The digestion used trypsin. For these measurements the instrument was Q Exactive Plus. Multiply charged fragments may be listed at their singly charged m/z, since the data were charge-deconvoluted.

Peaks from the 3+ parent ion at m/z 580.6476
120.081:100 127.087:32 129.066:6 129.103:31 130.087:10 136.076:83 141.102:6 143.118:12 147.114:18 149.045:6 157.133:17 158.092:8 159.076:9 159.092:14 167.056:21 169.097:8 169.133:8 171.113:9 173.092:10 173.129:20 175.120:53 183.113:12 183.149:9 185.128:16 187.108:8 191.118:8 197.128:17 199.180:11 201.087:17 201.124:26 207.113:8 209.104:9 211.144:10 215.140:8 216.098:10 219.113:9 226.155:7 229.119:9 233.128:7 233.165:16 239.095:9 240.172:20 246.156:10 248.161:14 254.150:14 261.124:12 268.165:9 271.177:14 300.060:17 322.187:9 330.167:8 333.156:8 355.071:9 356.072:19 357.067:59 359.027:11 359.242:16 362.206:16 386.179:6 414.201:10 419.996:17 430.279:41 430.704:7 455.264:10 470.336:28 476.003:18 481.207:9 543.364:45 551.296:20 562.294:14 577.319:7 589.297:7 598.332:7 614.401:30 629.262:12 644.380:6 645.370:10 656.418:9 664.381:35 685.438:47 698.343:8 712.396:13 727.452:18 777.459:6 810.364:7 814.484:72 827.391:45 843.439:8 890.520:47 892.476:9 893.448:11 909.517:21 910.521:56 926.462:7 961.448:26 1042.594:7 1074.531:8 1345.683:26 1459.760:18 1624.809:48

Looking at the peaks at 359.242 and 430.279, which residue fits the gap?
The separation is 71.037, consistent with alanine (A) at residue mass 71.037.

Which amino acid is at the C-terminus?
Arginine, symbol R.

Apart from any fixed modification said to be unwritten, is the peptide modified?
Nope.

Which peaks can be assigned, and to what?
{"y1": 175.120, "y2": 246.156, "y3": 359.242, "y4": 430.279, "y5": 543.364, "y6": 614.401, "y7": 685.438, "y8": 814.484, "y10": 1042.594, "b2": 211.144, "b7": 698.343, "b8": 827.391, "b9": 926.462, "y1-NH3": 158.092, "y11-NH3²⁺": 577.319, "b8-NH3": 810.364, "a2": 183.149}

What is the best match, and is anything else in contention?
{"PLASNSQEVEAAIALAR": "confident, 99%"}

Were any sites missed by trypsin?
Count: 0.

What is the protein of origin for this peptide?
Gfo/Idh/MocA family oxidoreductase (HWQ14_08135, A0A7H8UCR8), residues 95 to 111.

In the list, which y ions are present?
y1, y2, y3, y4, y5, y6, y7, y8 and y10.

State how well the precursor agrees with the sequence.
With a calculated m/z of 580.6477, the error comes to -0.2 ppm.